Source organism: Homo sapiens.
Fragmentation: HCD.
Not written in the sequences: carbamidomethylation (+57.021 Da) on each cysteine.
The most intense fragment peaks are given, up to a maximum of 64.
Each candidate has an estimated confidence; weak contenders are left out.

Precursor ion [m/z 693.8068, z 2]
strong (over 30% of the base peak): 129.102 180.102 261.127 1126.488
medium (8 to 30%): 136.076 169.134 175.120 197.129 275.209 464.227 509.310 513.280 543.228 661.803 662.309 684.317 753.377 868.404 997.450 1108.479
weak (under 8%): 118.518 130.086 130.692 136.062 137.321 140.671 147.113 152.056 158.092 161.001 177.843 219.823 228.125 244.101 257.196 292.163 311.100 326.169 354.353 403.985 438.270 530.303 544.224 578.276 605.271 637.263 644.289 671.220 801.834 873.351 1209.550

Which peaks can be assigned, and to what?
| m/z | ion |
|---|---|
| 129.102 | y(1)-H2O |
| 130.086 | y(1)-NH3 |
| 136.076 | imm. Y |
| 147.113 | y(1) |
| 197.129 | b(2)-CH4SO |
| 257.196 | y(2)-H2O |
| 261.127 | b(2) |
| 275.209 | y(2) |
| 326.169 | b(3)-CH4SO |
| 438.270 | y(3) |
| 509.310 | y(4) |
| 605.271 | y(10)-CH4SO++ |
| 637.263 | y(10)++ |
| 753.377 | y(6) |
| 868.404 | y(7) |
| 997.450 | y(8) |
| 1108.479 | y(9)-H2O |
| 1126.488 | y(9) |

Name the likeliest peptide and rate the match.
LM(+15.99)EEDEDAYKK
Confidence in the match: 99%

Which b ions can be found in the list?
b2.

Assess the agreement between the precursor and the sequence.
With a calculated m/z of 693.8083, the error comes to -2.2 ppm.